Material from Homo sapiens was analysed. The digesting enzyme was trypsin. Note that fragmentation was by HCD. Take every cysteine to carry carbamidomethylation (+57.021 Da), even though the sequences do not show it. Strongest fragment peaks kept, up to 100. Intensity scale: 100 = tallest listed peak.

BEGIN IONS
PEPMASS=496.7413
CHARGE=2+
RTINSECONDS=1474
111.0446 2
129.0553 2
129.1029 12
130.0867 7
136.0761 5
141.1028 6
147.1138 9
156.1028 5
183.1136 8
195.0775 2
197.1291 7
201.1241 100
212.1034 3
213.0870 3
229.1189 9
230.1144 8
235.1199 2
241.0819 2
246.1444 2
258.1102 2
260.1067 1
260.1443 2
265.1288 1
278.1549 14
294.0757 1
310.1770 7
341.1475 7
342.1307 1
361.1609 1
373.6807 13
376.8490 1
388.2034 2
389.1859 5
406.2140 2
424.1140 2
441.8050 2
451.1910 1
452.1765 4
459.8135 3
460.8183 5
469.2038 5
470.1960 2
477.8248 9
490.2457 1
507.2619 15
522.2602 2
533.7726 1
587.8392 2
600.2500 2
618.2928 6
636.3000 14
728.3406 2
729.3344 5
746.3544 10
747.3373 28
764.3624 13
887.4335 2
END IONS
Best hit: DIQETQMK (99%)
Modified residues: none
Calculated monoisotopic mass: 991.4644 Da
Error: +3.6 ppm
Matched intensity: 71%
Protein's organism: Homo sapiens
Precursor neutral mass: 991.468 Da
Residues whose order the peaks leave open: D1-I2
Peak identities: 201.12 [a(2)], 747.34 [y(6)-NH3], 507.26 [y(4)], 278.15 [y(2)], 636.30 [y(5)], 764.36 [y(6)], 373.68 [y(6)-H2O^2], 129.10 [y(1)-H2O], 746.35 [y(6)-H2O], 147.11 [y(1)], 229.12 [b(2)], 230.11 [int TQ], 130.09 [y(1)-NH3], 618.29 [y(5)-H2O], 389.19 [y(3)-NH3], 212.10 [int TQ-H2O], 388.20 [y(3)-H2O], 406.21 [y(3)], 260.14 [y(2)-H2O], 258.11 [int QE], 260.11 [int QM]